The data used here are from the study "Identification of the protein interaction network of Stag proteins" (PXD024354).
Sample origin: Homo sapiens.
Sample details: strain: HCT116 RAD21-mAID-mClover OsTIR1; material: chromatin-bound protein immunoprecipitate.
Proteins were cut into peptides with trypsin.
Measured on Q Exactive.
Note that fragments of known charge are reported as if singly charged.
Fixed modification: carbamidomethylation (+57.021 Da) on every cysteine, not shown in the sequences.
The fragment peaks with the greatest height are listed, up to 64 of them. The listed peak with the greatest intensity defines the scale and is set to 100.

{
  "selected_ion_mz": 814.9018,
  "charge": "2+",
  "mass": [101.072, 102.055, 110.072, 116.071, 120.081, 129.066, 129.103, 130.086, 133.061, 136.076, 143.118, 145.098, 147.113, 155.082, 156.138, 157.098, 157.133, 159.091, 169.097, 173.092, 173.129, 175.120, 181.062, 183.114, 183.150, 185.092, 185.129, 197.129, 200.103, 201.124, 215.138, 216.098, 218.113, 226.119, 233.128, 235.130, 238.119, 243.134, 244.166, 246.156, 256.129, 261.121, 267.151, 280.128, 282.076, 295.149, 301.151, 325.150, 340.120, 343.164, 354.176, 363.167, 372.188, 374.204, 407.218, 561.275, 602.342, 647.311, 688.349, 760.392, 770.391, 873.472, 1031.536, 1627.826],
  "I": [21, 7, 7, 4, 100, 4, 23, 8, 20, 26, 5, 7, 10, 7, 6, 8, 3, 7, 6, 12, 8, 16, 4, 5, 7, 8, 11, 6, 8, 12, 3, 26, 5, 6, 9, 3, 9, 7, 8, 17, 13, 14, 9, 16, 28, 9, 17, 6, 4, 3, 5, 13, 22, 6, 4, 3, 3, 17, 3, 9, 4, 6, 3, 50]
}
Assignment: TAQAIEPYITNFFN
Match probability: 65%
Competing matches: something else (35%)
Labelled peaks: 120.081 is imm. F, 136.076 is imm. Y, 372.188 is b4, 101.072 is imm. Q, 133.061 is y1, 301.151 is b3, 280.128 is y2, 363.167 is internal TNF, 173.092 is b2, 102.055 is imm. E, 145.098 is a2, 155.082 is b2-H2O, 354.176 is b4-H2O